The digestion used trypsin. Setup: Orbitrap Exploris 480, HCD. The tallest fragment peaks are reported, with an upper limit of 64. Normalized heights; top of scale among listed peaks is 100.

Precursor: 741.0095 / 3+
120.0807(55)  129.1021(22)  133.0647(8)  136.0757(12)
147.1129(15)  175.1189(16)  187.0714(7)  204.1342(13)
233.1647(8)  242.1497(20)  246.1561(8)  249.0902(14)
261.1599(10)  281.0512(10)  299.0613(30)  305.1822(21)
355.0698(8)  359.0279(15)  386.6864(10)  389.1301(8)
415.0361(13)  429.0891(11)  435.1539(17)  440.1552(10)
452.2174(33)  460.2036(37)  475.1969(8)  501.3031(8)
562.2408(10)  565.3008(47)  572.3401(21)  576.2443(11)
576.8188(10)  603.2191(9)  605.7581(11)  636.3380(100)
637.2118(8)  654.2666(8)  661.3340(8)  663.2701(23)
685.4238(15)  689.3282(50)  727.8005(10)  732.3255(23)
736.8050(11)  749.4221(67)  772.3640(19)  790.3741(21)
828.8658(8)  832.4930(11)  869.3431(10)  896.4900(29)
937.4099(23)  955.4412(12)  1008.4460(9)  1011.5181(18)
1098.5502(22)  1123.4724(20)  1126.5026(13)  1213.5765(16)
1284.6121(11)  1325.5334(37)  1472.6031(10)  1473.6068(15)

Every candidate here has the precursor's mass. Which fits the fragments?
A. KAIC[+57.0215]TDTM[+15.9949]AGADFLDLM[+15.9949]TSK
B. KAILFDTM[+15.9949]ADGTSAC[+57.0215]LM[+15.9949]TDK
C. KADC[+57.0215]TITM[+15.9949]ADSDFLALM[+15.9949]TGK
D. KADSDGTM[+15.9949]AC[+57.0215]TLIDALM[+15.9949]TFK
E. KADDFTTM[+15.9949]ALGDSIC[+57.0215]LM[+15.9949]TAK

Option C, KADC[+57.0215]TITM[+15.9949]ADSDFLALM[+15.9949]TGK. Compare the matched b and y ions: 7 for A, 1 for B, 26 for C, 1 for D and 2 for E.

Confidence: secure, 99%
What each peak is:
- y1 +K, 147.1129
- y2 +G, 204.1342
- y3 +T, 305.1822
- y4 +M[+15.9949], 452.2174
- y5 +L, 565.3008
- y6 +A, 636.3380
- y7 +L, 749.4221
- y8 +F, 896.4900
- y9 +D, 1011.5181
- y10 +S, 1098.5502
- y11 +D, 1213.5765
- y12 +A, 1284.6121
- b4, 475.1969
- b5 +T, 576.2443
- b6 +I, 689.3282
- b7 +T, 790.3741
- b8 +M[+15.9949], 937.4099
- b9 +A, 1008.4460
- b10 +D, 1123.4724
- b10++, 562.2408
- b11++ +S, 605.7581
- b12 +D, 1325.5334
- b12++, 663.2701
- b13 +F, 1472.6031
- b13++, 736.8050
- b15++ +LA, 828.8658
- y1-H2O, 129.1021
- y5-CH4SO, 501.3031
- y6-CH4SO, 572.3401
- y7-CH4SO, 685.4238
- y8-CH4SO, 832.4930
- b7-H2O, 772.3640
- b7-H2O++, 386.6864
- b8-H2O++, 460.2036
- b12-H2O++, 654.2666
- b13-H2O++, 727.8005
- a6, 661.3340
- internal AD, 187.0714
- internal FL-CO, 233.1647
- internal TM[+15.9949], 249.0902
- internal FL, 261.1599
- internal ADSD, 389.1301
- internal TM[+15.9949]AD, 435.1539
- immonium F, 120.0807
- b13 13C, 1473.6068